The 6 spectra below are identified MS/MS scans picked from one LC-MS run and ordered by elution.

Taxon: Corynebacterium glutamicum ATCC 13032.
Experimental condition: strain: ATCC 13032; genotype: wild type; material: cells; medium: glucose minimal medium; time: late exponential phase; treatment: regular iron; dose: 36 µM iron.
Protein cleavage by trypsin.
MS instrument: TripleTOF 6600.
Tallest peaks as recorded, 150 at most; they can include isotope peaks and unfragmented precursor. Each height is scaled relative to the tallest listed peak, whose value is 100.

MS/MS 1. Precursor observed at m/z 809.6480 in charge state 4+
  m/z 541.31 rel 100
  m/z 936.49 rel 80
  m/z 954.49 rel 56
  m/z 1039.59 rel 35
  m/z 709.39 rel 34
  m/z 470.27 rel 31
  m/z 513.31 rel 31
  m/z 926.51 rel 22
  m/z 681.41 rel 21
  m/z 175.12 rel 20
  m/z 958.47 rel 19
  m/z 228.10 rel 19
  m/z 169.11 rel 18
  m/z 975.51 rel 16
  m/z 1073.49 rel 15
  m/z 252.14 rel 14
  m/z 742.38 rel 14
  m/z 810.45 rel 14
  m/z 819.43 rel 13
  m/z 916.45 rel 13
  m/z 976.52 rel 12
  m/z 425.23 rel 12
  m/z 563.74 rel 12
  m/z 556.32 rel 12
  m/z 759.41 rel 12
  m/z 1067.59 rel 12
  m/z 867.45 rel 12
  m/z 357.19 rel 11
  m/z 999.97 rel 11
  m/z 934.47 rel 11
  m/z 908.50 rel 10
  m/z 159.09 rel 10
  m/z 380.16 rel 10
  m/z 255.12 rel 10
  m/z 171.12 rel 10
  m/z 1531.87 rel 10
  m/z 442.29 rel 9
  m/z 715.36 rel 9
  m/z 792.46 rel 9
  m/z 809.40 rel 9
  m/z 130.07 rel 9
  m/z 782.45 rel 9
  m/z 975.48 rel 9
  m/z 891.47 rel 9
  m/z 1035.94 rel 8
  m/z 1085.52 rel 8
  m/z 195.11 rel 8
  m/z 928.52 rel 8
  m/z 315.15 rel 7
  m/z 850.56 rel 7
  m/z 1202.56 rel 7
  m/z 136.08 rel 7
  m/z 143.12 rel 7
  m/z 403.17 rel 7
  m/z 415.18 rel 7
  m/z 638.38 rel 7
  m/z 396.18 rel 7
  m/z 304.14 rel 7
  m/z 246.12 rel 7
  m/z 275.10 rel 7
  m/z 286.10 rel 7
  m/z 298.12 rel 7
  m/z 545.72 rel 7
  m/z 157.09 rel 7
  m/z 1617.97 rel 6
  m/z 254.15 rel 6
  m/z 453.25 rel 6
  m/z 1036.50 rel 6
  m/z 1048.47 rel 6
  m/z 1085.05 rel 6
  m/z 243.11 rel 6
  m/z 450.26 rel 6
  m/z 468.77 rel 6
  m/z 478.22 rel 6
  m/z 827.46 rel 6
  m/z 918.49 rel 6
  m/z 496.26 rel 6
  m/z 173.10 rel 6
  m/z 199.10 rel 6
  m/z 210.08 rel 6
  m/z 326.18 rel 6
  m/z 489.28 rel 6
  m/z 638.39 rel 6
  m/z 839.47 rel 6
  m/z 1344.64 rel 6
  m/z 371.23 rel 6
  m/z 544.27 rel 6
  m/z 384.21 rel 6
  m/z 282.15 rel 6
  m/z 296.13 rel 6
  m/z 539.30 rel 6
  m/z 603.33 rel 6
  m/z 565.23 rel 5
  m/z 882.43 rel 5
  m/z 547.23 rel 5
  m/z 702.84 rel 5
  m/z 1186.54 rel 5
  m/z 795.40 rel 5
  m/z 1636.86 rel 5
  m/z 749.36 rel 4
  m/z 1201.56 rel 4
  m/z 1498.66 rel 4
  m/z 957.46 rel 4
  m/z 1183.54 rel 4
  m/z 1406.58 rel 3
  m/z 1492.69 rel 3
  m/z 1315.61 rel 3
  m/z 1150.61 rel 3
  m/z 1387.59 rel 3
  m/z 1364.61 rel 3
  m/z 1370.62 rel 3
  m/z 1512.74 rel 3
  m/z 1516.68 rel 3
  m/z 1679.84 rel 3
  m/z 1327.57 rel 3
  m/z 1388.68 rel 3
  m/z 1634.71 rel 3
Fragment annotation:
175.12 y1 +R
759.41 y5
975.51 y7 +SE
702.84 y10²⁺ +WQD
357.19 b3 +RAE
470.27 b4 +L
541.31 b5 +A
709.39 b7 +PA
867.45 b9 +TG
954.49 b10 +S
1067.59 b11 +I
916.45 b18²⁺
556.32 y4-NH3
742.38 y5-NH3
958.47 y7-NH3
1073.49 y8-NH3
1201.56 y9-NH3
453.25 b4-NH3
425.23 b9-H2O²⁺
936.49 b10-H2O
513.31 a5
839.47 a9
1039.59 a11
136.08 immonium Y
159.09 immonium W
976.52 y7 isotope
Putative IDs:
#1 RAELAPATGSIVASSEYQWQDSEWLRER [90%]
Explained intensity: 47%; Protein match: 1,4-alpha-glucan branching enzyme GlgB (glgB, Q8NR40); Position in protein: 215-242

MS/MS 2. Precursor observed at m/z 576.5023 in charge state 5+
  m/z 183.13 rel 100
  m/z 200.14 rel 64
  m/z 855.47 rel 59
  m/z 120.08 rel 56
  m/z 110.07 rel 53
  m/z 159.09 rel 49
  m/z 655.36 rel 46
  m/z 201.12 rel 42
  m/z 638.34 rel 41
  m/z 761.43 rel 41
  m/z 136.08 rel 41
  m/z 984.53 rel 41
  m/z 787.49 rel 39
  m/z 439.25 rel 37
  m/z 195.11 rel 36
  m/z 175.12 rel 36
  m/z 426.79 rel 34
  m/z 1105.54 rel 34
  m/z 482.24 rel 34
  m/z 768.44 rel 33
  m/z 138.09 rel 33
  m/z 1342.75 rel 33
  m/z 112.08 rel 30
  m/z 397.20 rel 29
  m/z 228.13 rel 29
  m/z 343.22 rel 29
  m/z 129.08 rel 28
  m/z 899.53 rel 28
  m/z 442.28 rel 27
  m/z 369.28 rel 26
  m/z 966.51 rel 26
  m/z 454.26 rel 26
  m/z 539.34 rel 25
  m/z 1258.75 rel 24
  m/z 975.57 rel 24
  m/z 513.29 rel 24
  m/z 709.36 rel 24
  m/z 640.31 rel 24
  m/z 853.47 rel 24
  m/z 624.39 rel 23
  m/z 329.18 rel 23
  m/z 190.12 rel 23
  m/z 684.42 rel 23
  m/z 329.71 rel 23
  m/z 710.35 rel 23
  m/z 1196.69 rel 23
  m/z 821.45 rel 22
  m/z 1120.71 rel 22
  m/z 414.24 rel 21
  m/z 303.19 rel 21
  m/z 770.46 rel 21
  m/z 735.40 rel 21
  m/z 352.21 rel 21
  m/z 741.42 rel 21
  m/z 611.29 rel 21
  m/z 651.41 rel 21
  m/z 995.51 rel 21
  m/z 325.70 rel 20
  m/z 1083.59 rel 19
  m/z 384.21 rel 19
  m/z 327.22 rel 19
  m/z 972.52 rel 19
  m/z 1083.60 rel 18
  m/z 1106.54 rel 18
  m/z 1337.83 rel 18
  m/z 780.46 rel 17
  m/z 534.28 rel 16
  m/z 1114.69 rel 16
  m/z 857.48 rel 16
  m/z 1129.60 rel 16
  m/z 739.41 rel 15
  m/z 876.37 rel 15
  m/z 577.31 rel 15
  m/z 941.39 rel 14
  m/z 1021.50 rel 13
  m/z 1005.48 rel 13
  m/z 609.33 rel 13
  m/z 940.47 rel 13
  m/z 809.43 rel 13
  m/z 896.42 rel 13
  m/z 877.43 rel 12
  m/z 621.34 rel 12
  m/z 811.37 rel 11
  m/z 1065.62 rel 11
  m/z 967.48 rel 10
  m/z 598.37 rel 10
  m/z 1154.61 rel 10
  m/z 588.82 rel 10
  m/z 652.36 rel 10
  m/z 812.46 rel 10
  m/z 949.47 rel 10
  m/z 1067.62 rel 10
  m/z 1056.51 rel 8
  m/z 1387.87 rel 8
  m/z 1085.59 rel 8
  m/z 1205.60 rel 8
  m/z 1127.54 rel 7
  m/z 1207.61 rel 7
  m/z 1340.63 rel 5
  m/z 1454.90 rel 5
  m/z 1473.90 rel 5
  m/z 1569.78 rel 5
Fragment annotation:
175.12 y1 +R
655.36 y5
768.44 y6 +L
855.47 y7 +S
984.53 y8 +E
1083.59 y9 +V
1196.69 y10 +L
228.13 b2 +QV
638.34 y5-NH3
966.51 y8-H2O
967.48 y8-NH3
877.43 b8-H2O
1105.54 b10-H2O
1205.60 b11-NH3
200.14 a2
329.18 int LNT
110.07 immonium H
120.08 immonium F
159.09 immonium W
1106.54 b10-H2O isotope
Putative IDs:
#1 QVWVTSGHVEVFTDPLVESLNTHKR [90%]
Explained intensity: 29%; Protein match: Glycine--tRNA ligase (glyQS, Q8NNC6); Position in protein: 74-98

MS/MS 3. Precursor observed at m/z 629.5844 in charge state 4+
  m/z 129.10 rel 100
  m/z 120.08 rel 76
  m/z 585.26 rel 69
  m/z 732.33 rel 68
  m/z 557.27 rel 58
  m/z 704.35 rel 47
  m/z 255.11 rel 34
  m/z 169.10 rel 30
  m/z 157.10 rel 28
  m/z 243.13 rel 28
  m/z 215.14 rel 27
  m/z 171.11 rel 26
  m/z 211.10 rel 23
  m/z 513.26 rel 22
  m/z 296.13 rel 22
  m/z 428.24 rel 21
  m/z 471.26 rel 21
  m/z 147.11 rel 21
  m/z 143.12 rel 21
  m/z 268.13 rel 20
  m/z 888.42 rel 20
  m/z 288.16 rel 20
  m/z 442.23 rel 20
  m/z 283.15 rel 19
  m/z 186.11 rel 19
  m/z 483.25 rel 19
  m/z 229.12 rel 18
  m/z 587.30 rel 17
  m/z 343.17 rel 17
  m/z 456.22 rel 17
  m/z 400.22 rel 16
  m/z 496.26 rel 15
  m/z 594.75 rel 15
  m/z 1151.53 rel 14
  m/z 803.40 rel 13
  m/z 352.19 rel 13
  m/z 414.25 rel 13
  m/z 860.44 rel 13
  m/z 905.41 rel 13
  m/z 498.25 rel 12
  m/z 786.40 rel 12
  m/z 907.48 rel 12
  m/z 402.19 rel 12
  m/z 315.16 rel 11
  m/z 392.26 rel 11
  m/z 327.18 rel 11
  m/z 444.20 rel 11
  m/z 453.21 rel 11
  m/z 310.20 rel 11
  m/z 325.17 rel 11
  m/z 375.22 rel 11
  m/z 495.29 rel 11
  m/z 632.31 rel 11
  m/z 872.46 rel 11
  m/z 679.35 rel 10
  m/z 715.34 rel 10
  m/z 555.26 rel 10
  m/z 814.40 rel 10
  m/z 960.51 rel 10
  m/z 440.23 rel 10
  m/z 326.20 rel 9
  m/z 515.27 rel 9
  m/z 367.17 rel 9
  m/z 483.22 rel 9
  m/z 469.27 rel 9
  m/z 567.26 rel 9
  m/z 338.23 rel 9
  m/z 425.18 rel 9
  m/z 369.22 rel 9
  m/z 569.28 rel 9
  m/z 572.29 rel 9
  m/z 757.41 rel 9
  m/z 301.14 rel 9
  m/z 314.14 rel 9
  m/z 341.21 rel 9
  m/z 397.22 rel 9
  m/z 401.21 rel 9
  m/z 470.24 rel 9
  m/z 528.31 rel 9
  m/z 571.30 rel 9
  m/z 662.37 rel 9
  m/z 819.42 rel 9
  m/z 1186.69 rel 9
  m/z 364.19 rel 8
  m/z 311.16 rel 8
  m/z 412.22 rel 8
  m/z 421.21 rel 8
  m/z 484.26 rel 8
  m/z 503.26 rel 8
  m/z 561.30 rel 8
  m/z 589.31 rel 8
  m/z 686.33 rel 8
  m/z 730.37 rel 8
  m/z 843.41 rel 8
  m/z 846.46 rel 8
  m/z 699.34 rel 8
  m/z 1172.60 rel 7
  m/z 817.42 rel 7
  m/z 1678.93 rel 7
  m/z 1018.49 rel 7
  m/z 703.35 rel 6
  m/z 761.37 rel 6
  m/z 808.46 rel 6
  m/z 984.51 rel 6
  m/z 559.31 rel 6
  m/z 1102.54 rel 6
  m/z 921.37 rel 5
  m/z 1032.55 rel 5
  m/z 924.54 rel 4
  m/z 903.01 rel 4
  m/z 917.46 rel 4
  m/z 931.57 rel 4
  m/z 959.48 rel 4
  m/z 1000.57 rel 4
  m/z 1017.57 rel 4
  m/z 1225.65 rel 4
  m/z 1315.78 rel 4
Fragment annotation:
147.11 y1 +K
375.22 y3 +DL
561.30 y4 +W
960.51 y8
1186.69 y10 +LI
456.22 b4
585.26 b5 +E
732.33 b6 +F
888.42 b8 +VG
414.25 y7-H2O²⁺
528.31 y9-H2O²⁺
255.11 b2-NH3
567.26 b5-H2O
400.22 int DGKV
120.08 immonium F
Putative IDs:
#1 DRPSEFVGVGGVELIDGKVWDLK [90%]
Explained intensity: 23%; Protein match: Acetyltransferases, including N-acetylases of ribosomal proteins (Cgl1423, Q8NQL1); Position in protein: 72-94

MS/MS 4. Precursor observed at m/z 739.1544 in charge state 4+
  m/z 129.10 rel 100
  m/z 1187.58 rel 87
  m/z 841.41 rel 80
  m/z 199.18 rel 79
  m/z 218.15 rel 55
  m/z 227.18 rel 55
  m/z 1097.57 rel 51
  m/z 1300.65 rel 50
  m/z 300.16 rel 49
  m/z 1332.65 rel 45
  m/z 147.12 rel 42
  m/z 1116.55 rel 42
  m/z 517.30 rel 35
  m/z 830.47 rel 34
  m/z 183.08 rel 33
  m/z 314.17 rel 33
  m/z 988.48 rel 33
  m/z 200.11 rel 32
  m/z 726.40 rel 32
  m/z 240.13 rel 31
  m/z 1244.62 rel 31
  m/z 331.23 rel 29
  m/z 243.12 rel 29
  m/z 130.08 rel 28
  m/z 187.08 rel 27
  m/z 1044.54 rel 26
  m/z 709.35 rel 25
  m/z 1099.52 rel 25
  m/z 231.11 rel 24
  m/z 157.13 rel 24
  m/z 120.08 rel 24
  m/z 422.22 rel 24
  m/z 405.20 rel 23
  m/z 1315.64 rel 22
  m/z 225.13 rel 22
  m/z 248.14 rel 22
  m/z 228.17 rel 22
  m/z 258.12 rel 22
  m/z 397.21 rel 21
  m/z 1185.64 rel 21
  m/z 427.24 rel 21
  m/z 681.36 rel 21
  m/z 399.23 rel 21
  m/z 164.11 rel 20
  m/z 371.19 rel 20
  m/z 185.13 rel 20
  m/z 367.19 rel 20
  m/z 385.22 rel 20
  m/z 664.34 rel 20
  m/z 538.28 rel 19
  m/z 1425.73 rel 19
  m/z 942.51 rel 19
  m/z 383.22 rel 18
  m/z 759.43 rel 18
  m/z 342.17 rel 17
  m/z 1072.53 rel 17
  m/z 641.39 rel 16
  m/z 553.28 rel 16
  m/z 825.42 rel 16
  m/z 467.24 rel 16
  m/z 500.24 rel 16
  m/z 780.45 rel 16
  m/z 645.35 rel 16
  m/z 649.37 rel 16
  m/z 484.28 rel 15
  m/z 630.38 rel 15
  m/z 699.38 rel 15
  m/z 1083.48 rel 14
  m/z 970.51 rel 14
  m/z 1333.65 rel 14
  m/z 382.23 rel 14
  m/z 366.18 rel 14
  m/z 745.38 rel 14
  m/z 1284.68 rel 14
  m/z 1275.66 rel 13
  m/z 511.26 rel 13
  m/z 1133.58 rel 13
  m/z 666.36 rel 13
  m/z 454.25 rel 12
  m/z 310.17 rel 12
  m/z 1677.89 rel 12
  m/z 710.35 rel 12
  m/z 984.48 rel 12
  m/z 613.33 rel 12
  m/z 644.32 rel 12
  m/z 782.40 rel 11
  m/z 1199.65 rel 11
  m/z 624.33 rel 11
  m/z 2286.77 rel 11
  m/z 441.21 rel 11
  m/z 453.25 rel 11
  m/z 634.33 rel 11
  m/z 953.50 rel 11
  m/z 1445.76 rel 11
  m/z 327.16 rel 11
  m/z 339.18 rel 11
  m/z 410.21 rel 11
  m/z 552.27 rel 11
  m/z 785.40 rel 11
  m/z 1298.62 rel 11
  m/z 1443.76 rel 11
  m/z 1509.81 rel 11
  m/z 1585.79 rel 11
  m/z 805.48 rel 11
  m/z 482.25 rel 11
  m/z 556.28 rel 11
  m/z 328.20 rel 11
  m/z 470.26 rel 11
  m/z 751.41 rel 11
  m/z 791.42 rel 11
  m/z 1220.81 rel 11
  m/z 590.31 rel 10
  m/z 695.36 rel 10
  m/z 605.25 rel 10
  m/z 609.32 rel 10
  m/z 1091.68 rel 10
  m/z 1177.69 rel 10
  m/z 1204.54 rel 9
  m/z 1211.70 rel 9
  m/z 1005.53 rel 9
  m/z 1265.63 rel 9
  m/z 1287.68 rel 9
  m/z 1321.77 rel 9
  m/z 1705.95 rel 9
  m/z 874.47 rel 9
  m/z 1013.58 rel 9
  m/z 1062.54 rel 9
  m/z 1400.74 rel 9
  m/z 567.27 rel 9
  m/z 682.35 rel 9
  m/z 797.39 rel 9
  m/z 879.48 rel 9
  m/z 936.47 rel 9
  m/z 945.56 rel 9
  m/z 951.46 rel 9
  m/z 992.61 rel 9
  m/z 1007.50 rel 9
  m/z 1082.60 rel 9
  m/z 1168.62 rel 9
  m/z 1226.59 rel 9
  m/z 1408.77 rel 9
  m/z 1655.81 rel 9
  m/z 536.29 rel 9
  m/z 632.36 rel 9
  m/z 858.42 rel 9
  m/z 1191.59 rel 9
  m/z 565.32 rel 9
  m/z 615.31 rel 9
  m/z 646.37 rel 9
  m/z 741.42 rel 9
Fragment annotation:
147.12 y1 +K
218.15 y2 +A
331.23 y3 +L
517.30 y5 +GE
630.38 y6 +L
759.43 y7 +E
830.47 y8 +A
1185.64 y12
227.18 b2 +IL
590.31 b15³⁺
970.51 b17²⁺ +GN
129.10 y1-H2O
741.42 y7-H2O
1168.62 y12-NH3
782.40 b7-NH3
199.18 a2
120.08 immonium F
Putative IDs:
#1 ILAQFPERLTEDQKVGNALAELGELAK [90%]
Explained intensity: 20%; Protein match: Isocitrate dehydrogenase [NADP] (icd, P50216); Position in protein: 46-72

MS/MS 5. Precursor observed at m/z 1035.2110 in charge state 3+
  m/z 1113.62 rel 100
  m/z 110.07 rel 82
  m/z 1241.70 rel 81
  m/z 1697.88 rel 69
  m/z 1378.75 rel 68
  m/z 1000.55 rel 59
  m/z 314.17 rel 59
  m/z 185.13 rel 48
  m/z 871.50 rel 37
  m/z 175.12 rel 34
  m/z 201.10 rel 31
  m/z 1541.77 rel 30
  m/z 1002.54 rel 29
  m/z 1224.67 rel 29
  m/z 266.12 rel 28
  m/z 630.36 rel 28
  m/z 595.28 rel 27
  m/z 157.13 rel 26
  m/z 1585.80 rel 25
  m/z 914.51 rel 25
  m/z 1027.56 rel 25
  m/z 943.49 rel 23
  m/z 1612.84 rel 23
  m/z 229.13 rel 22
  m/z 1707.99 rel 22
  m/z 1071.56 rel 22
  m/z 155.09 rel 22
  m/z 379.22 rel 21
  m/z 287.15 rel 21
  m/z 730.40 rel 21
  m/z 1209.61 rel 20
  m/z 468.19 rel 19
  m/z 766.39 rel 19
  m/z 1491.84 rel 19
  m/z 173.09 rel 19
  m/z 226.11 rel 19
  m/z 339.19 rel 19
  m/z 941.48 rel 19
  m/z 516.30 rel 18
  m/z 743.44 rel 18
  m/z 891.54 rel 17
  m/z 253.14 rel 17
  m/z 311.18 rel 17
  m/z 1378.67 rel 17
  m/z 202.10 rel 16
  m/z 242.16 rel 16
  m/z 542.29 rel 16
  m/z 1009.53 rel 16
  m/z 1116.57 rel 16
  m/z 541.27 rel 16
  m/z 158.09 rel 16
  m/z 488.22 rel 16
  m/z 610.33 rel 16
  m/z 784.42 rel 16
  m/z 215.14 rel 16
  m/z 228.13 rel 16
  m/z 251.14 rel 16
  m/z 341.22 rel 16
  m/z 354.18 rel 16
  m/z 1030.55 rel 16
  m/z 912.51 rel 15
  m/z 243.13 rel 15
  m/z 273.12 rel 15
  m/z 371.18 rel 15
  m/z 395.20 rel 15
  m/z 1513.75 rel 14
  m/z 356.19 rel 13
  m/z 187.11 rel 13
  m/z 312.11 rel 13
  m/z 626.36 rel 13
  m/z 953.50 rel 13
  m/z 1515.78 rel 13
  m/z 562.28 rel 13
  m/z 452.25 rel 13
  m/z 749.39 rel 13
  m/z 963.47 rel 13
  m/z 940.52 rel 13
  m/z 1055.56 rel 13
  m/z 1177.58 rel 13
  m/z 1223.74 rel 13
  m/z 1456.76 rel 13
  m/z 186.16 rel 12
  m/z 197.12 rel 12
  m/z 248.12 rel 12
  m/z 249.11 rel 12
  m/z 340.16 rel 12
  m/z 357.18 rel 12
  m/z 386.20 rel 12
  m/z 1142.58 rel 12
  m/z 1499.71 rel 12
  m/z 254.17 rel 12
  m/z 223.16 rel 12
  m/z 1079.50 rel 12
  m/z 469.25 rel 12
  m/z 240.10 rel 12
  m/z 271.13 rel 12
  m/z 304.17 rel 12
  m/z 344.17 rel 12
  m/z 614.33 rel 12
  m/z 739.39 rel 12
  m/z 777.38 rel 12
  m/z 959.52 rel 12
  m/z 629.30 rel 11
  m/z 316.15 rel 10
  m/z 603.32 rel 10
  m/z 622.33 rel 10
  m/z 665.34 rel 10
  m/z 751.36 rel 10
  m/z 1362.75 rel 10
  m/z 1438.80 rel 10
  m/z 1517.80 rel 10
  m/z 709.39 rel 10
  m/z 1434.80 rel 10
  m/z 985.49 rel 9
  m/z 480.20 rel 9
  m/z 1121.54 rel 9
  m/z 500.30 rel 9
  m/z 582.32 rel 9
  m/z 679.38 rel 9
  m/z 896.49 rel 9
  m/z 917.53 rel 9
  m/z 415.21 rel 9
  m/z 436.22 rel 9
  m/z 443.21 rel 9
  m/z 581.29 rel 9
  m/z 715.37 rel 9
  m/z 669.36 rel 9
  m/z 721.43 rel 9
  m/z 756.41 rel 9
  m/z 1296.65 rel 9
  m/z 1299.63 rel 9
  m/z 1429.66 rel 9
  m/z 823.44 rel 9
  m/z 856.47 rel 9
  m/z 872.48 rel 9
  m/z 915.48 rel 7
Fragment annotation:
175.12 y1 +R
630.36 y5
743.44 y6 +L
871.50 y7 +Q
1000.55 y8 +E
1113.62 y9 +L
1241.70 y10 +Q
1378.75 y11 +H
1491.84 y12 +L
185.13 b2 +IA
314.17 b3 +E
784.42 b7
940.52 b8 +R
1071.56 b9 +M
1541.77 b14
158.09 y1-NH3
1224.67 y10-NH3
959.52 y17-H2O²⁺
1456.76 b26-NH3²⁺
157.13 a2
756.41 a7
273.12 int ASN
341.22 int LNL
110.07 immonium H
Putative IDs:
#1 IAELEDIRMPTASNALHQLEQLNLVER [98%]
Explained intensity: 34%; Protein match: Transcriptional regulators (Cgl2988, Q8NLF4); Position in protein: 59-85

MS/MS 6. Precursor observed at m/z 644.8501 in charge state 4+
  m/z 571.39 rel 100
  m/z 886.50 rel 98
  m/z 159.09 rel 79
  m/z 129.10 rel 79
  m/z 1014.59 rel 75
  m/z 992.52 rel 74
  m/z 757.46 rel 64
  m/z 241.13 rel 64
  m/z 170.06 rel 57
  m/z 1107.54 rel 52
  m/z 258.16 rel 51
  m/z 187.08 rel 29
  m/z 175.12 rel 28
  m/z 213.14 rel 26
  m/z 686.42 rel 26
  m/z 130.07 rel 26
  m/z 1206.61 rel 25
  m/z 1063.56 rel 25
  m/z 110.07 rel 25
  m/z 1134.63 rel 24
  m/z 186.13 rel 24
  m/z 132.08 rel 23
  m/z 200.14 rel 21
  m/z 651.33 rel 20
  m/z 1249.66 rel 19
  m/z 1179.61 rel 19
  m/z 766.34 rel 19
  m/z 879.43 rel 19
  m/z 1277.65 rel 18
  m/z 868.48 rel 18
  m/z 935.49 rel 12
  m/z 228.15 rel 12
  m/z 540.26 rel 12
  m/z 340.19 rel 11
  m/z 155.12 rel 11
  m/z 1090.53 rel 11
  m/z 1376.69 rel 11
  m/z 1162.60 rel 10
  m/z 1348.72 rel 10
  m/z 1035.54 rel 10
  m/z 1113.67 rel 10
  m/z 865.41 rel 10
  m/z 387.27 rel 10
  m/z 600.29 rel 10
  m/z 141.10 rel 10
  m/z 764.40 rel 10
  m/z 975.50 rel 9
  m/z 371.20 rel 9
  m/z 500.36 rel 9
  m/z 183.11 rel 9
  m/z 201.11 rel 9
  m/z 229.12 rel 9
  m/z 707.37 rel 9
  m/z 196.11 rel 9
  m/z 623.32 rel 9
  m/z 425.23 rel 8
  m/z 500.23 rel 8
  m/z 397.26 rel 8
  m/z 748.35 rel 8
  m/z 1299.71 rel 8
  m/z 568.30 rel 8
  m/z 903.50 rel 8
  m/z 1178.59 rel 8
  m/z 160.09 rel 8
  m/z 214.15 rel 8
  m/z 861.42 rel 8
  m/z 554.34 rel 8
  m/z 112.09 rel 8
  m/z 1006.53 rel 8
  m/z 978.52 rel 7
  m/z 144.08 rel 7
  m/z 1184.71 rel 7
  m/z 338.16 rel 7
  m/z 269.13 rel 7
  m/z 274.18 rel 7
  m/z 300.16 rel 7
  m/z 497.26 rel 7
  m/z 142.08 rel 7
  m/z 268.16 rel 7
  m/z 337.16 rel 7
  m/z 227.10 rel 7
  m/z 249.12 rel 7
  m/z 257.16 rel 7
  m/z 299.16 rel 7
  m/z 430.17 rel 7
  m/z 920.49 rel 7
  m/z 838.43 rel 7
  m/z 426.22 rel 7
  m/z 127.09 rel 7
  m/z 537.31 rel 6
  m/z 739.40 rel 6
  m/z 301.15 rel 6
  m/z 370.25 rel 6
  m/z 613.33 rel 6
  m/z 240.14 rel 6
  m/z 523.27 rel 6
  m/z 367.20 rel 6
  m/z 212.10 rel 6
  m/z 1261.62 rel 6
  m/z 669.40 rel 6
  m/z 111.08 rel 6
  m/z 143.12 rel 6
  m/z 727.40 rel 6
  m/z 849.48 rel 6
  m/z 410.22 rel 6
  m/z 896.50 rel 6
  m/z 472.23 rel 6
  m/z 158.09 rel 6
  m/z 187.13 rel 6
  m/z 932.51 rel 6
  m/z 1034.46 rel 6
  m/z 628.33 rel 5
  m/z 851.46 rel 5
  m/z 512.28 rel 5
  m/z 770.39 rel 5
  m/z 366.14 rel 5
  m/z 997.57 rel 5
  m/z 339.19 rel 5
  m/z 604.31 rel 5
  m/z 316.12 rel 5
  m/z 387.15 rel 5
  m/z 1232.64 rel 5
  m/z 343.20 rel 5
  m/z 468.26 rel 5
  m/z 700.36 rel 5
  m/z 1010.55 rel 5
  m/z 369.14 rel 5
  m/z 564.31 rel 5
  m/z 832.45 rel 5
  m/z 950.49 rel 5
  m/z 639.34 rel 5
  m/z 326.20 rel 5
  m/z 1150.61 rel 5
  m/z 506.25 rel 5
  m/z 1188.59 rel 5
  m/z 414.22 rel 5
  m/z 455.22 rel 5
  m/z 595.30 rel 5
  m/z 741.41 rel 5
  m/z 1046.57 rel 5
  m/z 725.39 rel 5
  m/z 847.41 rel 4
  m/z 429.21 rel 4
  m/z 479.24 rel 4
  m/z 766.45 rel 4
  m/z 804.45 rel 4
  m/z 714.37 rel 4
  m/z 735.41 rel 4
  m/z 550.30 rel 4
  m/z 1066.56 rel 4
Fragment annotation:
175.12 y1 +R
387.27 y3 +LV
500.36 y4 +L
571.39 y5 +A
686.42 y6 +D
757.46 y7 +A
886.50 y8 +E
1014.59 y9 +K
1113.67 y10 +V
1184.71 y11 +A
1299.71 y12 +D
1277.65 b11
639.34 b11²⁺
564.31 b15³⁺
158.09 y1-NH3
257.16 y2-NH3
370.25 y3-NH3
669.40 y6-NH3
868.48 y8-H2O
997.57 y9-NH3
1034.46 b9-NH3
258.16 a2
300.16 int LDA
340.19 int PEL
387.15 int EADA
568.30 int PELLD
112.09 immonium R-NH3
159.09 immonium W
Putative IDs:
#1 WVDGPNRPELLDAVKEADALLVR [99%]
Explained intensity: 34%; Protein match: D-3-phosphoglycerate dehydrogenase (Cgl1284, Q8NQY7); Position in protein: 31-53